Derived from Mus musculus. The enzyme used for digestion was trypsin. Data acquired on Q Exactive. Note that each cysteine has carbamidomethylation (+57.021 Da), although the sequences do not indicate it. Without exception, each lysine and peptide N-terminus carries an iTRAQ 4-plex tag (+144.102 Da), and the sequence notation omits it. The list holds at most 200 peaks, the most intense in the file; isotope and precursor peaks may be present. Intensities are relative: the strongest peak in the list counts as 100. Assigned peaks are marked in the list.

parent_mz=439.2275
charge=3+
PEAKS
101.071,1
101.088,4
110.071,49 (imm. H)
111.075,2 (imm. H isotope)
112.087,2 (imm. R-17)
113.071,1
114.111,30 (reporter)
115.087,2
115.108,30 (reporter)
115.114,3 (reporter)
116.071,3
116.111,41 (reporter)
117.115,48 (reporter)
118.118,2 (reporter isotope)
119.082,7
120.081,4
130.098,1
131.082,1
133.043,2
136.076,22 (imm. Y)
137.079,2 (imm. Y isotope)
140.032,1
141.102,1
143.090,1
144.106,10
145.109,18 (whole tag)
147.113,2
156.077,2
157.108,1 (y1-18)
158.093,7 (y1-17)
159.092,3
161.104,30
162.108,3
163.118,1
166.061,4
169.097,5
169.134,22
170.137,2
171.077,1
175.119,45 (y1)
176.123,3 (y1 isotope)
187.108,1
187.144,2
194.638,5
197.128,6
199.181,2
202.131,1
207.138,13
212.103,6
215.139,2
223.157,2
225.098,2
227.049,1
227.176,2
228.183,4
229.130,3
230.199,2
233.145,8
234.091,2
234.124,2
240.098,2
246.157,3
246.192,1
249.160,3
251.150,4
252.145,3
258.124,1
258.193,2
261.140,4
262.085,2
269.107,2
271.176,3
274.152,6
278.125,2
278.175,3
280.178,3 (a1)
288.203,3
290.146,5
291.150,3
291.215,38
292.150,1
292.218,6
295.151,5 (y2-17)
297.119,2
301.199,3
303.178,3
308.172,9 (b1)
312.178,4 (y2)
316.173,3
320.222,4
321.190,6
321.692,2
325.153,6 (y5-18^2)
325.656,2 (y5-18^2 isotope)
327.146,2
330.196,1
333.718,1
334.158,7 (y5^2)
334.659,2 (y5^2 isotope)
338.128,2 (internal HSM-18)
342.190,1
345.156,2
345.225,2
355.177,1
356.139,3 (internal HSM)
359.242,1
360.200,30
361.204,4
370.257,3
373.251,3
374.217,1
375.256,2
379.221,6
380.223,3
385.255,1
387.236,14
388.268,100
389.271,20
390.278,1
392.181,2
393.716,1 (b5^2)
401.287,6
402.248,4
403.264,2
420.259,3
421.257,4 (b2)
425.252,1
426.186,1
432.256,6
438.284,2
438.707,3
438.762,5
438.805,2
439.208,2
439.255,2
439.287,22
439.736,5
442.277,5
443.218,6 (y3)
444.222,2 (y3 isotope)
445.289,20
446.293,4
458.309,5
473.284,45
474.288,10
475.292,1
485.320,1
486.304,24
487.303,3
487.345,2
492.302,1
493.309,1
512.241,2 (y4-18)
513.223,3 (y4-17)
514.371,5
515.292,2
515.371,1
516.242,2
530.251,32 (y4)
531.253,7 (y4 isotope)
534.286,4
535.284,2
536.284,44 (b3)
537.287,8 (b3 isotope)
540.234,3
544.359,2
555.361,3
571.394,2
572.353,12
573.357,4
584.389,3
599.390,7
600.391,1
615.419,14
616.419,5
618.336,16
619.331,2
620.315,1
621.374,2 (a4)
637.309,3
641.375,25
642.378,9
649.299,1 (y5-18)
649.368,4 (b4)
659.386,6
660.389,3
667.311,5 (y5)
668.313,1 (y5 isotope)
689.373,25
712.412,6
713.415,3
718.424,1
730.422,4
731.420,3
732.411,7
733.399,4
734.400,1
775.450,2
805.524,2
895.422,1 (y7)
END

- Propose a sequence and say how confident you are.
  YLDIHSMHR - confident

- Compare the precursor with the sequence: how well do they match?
  Calculation gives m/z 439.2281, hence an error of -1.4 ppm.

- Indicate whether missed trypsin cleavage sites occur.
  No missed sites.

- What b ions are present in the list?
  b1, b2, b3, b4 and b5.